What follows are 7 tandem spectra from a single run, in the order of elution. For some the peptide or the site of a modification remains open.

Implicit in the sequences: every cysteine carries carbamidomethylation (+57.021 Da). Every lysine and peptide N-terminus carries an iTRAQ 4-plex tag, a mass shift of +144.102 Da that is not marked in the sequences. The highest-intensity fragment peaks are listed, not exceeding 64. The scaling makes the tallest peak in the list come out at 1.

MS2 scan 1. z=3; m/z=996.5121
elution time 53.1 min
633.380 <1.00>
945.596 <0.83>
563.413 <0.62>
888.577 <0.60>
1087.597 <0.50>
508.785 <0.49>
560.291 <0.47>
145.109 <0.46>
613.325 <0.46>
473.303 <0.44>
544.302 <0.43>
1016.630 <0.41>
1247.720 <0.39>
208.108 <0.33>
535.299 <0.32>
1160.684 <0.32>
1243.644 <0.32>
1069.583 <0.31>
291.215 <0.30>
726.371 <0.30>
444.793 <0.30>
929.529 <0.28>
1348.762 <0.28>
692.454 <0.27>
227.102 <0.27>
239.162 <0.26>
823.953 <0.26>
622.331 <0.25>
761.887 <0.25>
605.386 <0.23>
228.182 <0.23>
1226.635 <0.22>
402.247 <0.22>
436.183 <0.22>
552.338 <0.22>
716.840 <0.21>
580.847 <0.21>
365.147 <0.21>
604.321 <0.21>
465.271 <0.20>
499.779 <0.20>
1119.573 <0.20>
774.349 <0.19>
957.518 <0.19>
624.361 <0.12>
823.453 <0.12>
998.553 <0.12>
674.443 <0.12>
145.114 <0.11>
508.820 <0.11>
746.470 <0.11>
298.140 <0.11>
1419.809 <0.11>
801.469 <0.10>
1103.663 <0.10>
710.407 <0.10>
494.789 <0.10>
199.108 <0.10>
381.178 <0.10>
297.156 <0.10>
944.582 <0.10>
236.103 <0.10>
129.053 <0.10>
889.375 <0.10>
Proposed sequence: SEKPAQSASS(+79.97)PEATSGSAGPVEKK isolated at M+1
Confidence: 0.90
Close rivals: SEKPAQSAS(+79.97)SPEATSGSAGPVEKK isolated at M+1 (confidence 0.10)
Assigned peaks (best match):
y1+: 291.215
y2+: 563.413
y3+: 692.454
y5+: 888.577
y5++: 444.793
y6+: 945.596
y6++: 473.303
y7+: 1016.630
y7++: 508.820
y8+: 1103.663
y8++: 552.338
y9+: 1160.684
y9++: 580.847
y10+: 1247.720
y10++: 624.361
y11+: 1348.762
y12+: 1419.809
y12++: 710.407
y14++: 823.453
b3+: 633.380
b5+: 801.469
b6+: 929.529
b6++: 465.271
b7++: 508.785
b8+: 1087.597
b8++: 544.302
y3-H2O+: 674.443
b7-H2O+: 998.553
b7-H2O++: 499.779
b8-H2O+: 1069.583
b8-H2O++: 535.299
b10-H3PO4+: 1243.644
b10-H3PO4++: 622.331
a3+: 605.386
internal PE-CO: 199.108
internal PE: 227.102
internal PAQ: 297.156
internal PEA: 298.140
internal EK: 402.247
intact tag: 145.109
y14++ isotope: 823.953

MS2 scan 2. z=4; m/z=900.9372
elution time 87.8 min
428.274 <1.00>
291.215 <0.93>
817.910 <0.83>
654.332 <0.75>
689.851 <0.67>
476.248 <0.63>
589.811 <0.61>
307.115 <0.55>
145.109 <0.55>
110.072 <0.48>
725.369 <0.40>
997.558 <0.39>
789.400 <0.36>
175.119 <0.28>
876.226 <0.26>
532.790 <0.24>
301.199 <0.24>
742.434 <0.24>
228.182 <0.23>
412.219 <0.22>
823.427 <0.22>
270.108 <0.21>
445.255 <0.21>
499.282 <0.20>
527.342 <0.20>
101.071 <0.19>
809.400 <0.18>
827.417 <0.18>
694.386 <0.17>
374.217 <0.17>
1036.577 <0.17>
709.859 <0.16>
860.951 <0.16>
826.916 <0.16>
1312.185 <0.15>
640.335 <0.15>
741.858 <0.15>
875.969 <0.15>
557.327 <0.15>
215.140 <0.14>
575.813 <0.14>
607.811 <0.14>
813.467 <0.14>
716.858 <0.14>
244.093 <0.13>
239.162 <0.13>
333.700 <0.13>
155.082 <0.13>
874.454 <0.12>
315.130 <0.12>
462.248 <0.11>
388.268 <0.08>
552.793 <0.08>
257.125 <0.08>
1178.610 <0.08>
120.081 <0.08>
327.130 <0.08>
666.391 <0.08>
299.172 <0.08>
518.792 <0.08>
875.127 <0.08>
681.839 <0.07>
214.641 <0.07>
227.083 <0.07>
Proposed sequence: RQQHEQLNEAAQGILTGPGDM(+15.99)S(+79.97)PSASQVHK isolated at M+2
Confidence: 0.95
Assigned peaks:
y1+: 291.215
y2+: 428.274
y2++: 214.641
y3+: 527.342
y5+: 742.434
y6+: 813.467
y8+: 997.558
y8++: 499.282
b2++: 215.140
b3+: 557.327
b4+: 694.386
b5+: 823.427
b5++: 412.219
b6++: 476.248
b7++: 532.790
b8+: 1178.610
b8++: 589.811
b9++: 654.332
b10++: 689.851
b11++: 725.369
b12++: 789.400
b13++: 817.910
b14++: 874.454
y13-H3PO4++: 741.858
b11-NH3++: 716.858
b13-NH3++: 809.400
a4+: 666.391
internal GP: 155.082
internal NE: 244.093
internal QQ: 257.125
internal PGD: 270.108
internal QGI: 299.172
internal NEA: 315.130
internal GPGD: 327.130
imm. Q: 101.071
imm. H: 110.072
intact tag: 145.109

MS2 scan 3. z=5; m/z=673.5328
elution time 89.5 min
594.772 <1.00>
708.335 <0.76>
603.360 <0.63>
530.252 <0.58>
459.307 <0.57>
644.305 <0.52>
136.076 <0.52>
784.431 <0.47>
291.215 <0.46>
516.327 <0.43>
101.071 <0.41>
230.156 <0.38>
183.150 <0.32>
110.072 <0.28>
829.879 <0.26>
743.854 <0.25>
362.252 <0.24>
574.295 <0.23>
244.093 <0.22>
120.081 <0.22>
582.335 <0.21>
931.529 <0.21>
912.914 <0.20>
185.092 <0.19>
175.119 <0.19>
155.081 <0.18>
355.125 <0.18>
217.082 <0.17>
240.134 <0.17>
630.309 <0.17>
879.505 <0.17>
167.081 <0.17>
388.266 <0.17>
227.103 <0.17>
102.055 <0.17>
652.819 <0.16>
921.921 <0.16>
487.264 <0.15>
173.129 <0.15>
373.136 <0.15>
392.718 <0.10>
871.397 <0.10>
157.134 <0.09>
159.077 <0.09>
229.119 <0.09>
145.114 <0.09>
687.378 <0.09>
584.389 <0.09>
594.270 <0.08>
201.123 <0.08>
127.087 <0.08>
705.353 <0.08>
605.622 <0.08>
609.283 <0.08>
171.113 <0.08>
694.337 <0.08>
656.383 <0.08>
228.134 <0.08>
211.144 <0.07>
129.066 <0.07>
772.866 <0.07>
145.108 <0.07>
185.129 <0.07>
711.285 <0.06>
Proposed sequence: GTGGNQREDEVQAGDTTVEDQVGTVASGPAK isolated at M+2
Confidence: 0.85
Close rivals: GTGGNQREDEVQAGDTTVEDQ(+0.98)VGTVASGPAK isolated at M+1 (confidence 0.05)
Assigned peaks (best match):
y1+: 291.215
y2+: 362.252
y3+: 459.307
y3++: 230.156
y4+: 516.327
y5+: 603.360
y9+: 931.529
b9++: 530.252
b10++: 594.772
b11++: 644.305
b12++: 708.335
b13++: 743.854
b15++: 829.879
y6-H2O+: 656.383
b16-H2O++: 871.397
b17-H2O++: 921.921
internal GP-CO: 127.087
internal AG: 129.066
internal GP: 155.081
internal TG: 159.077
internal VA: 171.113
internal TV-CO: 173.129
internal TV: 201.123
internal DT: 217.082
internal VQ: 228.134
internal EV: 229.119
internal DQ: 244.093
internal EDQ-H2O: 355.125
internal EDQ: 373.136
imm. Q: 101.071
imm. E: 102.055
intact tag: 145.108

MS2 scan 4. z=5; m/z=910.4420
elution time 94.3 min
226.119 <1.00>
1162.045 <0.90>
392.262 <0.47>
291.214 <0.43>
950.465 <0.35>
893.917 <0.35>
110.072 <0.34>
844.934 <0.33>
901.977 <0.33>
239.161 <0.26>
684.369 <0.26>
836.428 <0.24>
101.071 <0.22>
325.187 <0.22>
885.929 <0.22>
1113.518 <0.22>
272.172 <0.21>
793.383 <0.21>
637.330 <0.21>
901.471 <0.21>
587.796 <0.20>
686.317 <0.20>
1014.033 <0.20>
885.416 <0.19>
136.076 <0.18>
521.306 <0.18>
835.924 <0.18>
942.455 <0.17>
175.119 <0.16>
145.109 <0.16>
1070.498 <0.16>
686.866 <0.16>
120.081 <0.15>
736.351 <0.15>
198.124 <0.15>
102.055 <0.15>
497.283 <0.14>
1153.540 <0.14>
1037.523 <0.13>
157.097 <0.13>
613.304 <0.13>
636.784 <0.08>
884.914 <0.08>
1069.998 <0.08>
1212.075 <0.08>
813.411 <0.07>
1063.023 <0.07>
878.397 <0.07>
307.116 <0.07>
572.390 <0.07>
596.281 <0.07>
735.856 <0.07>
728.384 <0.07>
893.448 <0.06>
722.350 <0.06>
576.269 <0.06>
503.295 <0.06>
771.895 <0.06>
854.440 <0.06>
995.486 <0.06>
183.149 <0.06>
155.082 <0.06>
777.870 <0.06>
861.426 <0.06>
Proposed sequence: AGSRS(+79.97)DVTHHVVTSQLPQVPSGAGSRPVGEQEEEEYETK isolated at M+2
Confidence: 0.40
Close rivals: AGSRSDVT(+79.97)HHVVTSQLPQVPSGAGSRPVGEQEEEEYETK isolated at M+2 (confidence 0.35); AGS(+79.97)RSDVTHHVVTSQLPQVPSGAGSRPVGEQEEEEYETK isolated at M+2 (confidence 0.15)
Assigned peaks (best match):
y1+: 291.214
y2+: 392.262
y3+: 521.306
y4+: 684.369
y5+: 813.411
y6+: 942.455
y18++: 1069.998
y19++: 1113.518
y20++: 1162.045
b10++: 636.784
b11++: 686.317
b12++: 735.856
b15++: 893.917
b15+++: 596.281
b16++: 950.465
b18++: 1063.023
y3-H2O+: 503.295
y20-NH3++: 1153.540
b9-H3PO4+: 1037.523
b10-H3PO4++: 587.796
b11-H3PO4++: 637.330
b12-H3PO4++: 686.866
b13-NH3++: 777.870
b15-H3PO4++: 844.934
b15-H2O++: 884.914
b15-NH3++: 885.416
b16-H3PO4++: 901.471
b18-H3PO4++: 1014.033
internal VG: 157.097
internal PQ-CO: 198.124
internal PQ: 226.119
internal PQV: 325.187
imm. Q: 101.071
imm. E: 102.055
imm. H: 110.072
imm. Y: 136.076
intact tag: 145.109
b16-H3PO4++ isotope: 901.977
y18++ isotope: 1070.498

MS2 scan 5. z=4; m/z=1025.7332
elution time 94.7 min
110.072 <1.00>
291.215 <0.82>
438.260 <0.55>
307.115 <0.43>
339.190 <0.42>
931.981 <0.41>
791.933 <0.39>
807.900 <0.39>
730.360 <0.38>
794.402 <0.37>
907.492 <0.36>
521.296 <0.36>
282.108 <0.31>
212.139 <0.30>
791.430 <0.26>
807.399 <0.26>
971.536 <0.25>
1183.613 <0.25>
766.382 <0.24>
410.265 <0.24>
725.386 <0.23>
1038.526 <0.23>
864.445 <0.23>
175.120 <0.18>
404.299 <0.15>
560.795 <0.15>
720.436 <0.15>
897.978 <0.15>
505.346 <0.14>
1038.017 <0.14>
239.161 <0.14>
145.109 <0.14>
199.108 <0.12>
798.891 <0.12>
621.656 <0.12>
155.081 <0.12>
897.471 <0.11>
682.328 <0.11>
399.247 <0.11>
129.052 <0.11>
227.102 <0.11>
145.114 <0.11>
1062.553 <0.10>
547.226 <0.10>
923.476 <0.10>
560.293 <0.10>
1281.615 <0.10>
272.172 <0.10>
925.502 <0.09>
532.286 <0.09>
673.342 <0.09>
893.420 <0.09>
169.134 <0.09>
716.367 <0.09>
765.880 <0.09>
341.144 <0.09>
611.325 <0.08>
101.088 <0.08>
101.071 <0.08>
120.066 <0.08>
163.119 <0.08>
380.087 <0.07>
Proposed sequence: GHVTWSLHGPENAT(+79.97)PVPDSPDGKS(+79.97)PDNHSQTLK isolated at M+2
Confidence: 0.70
Close rivals: GHVTWSLHGPENATPVPDS(+79.97)PDGKS(+79.97)PDNHSQTLK isolated at M+2 (confidence 0.15); GHVTWSLHGPENAT(+79.97)PVPDS(+79.97)PDGKSPDNHSQTLK isolated at M+2 (confidence 0.10)
Assigned peaks (best match):
y1+: 291.215
y2+: 404.299
y3+: 505.346
y5+: 720.436
y7+: 971.536
y9+: 1183.613
b2+: 339.190
b3+: 438.260
b5+: 725.386
b7+: 925.502
b8+: 1062.553
b9++: 560.293
b11++: 673.342
b12++: 730.360
b13++: 765.880
y12-H3PO4++: 791.430
y14-H3PO4++: 897.471
b4-H2O+: 521.296
b6-H2O+: 794.402
b7-H2O+: 907.492
b14-H3PO4++: 807.399
a3+: 410.265
internal GP: 155.081
internal PE-CO: 199.108
internal PE: 227.102
internal PEN: 341.144
internal S(+79.97)PD: 380.087
imm. Q: 101.071
imm. H: 110.072
intact tag: 145.109
b9++ isotope: 560.795
b13++ isotope: 766.382
y12-H3PO4++ isotope: 791.933
b14-H3PO4++ isotope: 807.900
y14-H3PO4++ isotope: 897.978

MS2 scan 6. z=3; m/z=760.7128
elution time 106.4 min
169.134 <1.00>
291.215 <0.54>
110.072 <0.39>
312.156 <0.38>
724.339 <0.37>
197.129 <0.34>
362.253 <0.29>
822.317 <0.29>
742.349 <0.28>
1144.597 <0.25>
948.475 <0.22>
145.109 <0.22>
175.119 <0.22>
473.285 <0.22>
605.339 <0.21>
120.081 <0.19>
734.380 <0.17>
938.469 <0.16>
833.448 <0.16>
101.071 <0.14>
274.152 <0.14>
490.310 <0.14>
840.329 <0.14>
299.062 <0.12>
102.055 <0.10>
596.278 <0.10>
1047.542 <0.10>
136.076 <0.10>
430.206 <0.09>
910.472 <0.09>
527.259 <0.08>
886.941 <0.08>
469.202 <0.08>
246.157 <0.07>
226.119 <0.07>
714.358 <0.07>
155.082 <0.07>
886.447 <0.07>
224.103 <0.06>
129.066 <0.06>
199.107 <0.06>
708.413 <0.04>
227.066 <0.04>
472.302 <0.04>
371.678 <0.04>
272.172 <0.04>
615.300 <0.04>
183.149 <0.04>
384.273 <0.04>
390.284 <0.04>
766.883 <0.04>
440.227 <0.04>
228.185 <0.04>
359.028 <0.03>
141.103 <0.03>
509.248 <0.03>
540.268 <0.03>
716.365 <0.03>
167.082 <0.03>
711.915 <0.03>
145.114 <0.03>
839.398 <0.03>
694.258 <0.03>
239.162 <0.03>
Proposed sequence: EPS(+79.97)SSQPVVPVDVEDQAK isolated at M+1
Confidence: 0.50
Close rivals: EPSS(+79.97)SQPVVPVDVEDQAK isolated at M+1 (confidence 0.40); EPSSS(+79.97)QPVVPVDVEDQAK isolated at M+1 (confidence 0.10)
Assigned peaks (best match):
y1+: 291.215
y2+: 362.253
y3+: 490.310
y4+: 605.339
y5+: 734.380
y6+: 833.448
y7+: 948.475
y8+: 1047.542
y9+: 1144.597
b1+: 274.152
b6+: 840.329
y3-H2O+: 472.302
y3-NH3+: 473.285
y5-H2O+: 716.365
b3-H3PO4+: 440.227
b4-H3PO4+: 527.259
b5-H2O+: 694.258
b6-H3PO4+: 742.349
b6-H2O+: 822.317
b7-H3PO4+: 839.398
b8-H3PO4+: 938.469
a1+: 246.157
internal PV-CO: 169.134
internal PV: 197.129
internal QP: 226.119
internal PVD: 312.156
internal PVDVE: 540.268
imm. Q: 101.071
imm. E: 102.055
intact tag: 145.109

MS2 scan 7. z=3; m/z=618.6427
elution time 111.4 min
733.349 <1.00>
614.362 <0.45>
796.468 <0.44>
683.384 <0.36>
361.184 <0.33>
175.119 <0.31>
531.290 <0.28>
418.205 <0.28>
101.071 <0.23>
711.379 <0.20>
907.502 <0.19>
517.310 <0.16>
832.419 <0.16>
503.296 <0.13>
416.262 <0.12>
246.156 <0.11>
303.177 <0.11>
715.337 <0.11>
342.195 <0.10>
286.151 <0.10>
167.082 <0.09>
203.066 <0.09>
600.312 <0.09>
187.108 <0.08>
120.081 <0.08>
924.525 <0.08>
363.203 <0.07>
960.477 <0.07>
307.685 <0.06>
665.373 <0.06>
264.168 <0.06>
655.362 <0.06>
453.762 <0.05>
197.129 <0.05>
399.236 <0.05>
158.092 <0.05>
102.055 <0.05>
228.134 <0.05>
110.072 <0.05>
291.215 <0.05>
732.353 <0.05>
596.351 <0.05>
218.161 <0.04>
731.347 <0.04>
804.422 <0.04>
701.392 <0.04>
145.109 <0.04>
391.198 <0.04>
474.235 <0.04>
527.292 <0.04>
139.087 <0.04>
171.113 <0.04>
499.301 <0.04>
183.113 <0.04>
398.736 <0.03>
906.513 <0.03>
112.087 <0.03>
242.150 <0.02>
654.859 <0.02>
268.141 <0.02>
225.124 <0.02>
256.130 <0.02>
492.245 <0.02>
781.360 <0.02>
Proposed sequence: TN(+0.98)GIS(+79.97)DVQISPTLQR
Confidence: 0.85
Close rivals: none of these (confidence 0.15)
Assigned peaks:
y1+: 175.119
y2+: 303.177
y3+: 416.262
y4+: 517.310
y5+: 614.362
y5++: 307.685
y6+: 701.392
b1+: 246.156
b2+: 361.184
b3+: 418.205
b4+: 531.290
y1-NH3+: 158.092
y2-NH3+: 286.151
y3-NH3+: 399.236
y4-H2O+: 499.301
y5-H2O+: 596.351
y6-H2O+: 683.384
y6-H2O++: 342.195
y7-H2O+: 796.468
y7-H2O++: 398.736
y8-H2O+: 924.525
b5-H3PO4+: 600.312
b6-H3PO4+: 715.337
a1+: 218.161
a4+: 503.296
internal GI: 171.113
internal VQ: 228.134
internal QI: 242.150
imm. Q: 101.071
imm. R-NH3: 112.087
intact tag: 145.109

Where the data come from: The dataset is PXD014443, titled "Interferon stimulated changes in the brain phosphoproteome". The sample was prepared from Mus musculus. The study asks how type I interferon (IFN-α) changes protein phosphorylation in the brain. Primary mouse microglia and astrocytes were treated with IFN-α for 0, 5, 15 and 30 min, and cerebella of transgenic GIFN39 mice with brain-targeted IFN-α production were compared with wild-type mice. Conditions were multiplexed with isobaric labels, and peptides were split into phospho-enriched and non-phosphorylated populations with HILIC fractionation. The sample: material: primary astrocytes; extract: singly phosphorylated peptides; fraction: 2. Peptides were produced with trypsin as the protease. Spectra were acquired on Q Exactive.